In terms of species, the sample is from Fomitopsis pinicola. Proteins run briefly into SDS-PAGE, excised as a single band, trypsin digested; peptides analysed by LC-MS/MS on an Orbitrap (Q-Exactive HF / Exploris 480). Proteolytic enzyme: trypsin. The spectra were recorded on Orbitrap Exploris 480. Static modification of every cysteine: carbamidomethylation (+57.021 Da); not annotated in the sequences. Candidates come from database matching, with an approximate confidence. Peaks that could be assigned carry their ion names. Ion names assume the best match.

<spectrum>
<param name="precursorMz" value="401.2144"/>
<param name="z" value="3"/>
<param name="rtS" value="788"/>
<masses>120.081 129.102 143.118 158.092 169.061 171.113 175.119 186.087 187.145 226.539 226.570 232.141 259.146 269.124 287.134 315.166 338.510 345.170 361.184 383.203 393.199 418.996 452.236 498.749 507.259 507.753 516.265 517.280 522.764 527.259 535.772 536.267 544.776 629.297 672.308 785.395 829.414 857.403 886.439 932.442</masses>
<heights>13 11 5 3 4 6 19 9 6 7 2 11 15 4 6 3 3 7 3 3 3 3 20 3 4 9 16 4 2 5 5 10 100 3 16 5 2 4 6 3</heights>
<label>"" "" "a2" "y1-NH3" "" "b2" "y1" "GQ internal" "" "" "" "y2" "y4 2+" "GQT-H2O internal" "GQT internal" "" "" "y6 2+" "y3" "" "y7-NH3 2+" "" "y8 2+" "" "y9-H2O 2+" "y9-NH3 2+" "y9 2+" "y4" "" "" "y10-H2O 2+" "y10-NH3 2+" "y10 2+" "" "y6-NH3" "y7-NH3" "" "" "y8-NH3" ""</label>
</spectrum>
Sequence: IGQTIGDREGR, 75%; alternatively LGQTIGDREGR, 25%
The I/L forms fit the peaks equally well.
Measured neutral mass: 1200.621 Da